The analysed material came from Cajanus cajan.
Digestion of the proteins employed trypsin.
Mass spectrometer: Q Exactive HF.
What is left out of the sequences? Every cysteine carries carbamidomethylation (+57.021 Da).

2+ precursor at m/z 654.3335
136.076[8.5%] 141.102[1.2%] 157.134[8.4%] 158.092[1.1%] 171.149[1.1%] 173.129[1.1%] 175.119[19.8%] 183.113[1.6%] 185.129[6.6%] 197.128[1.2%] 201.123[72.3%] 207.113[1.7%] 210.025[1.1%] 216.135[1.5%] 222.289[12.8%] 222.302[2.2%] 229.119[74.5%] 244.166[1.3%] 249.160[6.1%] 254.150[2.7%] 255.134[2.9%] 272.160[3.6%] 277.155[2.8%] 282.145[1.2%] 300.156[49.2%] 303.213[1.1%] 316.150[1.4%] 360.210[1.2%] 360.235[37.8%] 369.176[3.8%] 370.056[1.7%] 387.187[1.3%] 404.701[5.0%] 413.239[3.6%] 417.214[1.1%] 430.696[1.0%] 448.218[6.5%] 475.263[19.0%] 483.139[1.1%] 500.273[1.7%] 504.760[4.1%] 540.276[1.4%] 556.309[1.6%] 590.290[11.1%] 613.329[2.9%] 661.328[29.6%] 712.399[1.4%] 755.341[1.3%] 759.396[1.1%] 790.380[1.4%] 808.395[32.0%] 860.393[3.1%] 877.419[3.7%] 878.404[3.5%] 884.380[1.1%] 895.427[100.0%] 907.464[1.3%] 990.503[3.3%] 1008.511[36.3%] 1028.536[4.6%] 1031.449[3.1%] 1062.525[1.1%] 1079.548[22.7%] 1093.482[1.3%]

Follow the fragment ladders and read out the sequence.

The precursor appears at m/z 654.3335 with charge 2+; its neutral mass is 1306.652 Da.

y series, reading in from the C-terminus, initial value water plus a proton (19.018):
y1 175.119: +156.101 = R
y2 303.213: +128.094 = K
y3 360.235: +57.022 = G
y4 475.263: +115.028 = D
y5 590.290: +115.027 = D
y6 661.328: +71.038 = A
y7 808.395: +147.067 = F
y8 895.427: +87.032 = S
y9 1008.511: +113.084 = L/I
y10 1079.548: +71.037 = A
End of the y ladder to MH+: 228.11 = possibly D + L/I, or E + V, or M + P

The b ions, taken from the N-terminus, build up from a proton (1.007):
b2 229.119: +228.112 = possibly D + L/I, or E + V, or M + P
b3 300.156: +71.037 = A
b4 413.239: +113.083 = L/I
b5 500.273: +87.034 = S

Putting the steps together: <228.112>ALSFADDGKR. This is not a full sequence. L stands for leucine or isoleucine, which have the same mass.

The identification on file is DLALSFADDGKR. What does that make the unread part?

DL weighs 228.111, for the gap of 228.112.
The peptide's calculated mass is 1306.652 Da.

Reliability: 99%
Peak labels: int LA-CO 157.134 | y_1-NH3 158.092 | y_1 175.119 | int LA 185.129 | a_2 201.123 | b_2 229.119 | a_3 272.160 | b_3-H2O 282.145 | b_3 300.156 | y_2 303.213 | y_3 360.235 | y_7(2+) 404.701 | b_4 413.239 | y_8(2+) 448.218 | y_4 475.263 | b_5 500.273 | y_9(2+) 504.760 | y_10(2+) 540.276 | y_5 590.290 | y_6 661.328 | y_7-H2O 790.380 | y_7 808.395 | y_8-H2O 877.419 | y_8-NH3 878.404 | y_8 895.427 | y_9-H2O 990.503 | y_9 1008.511 | y_10-NH3 1062.525 | y_10 1079.548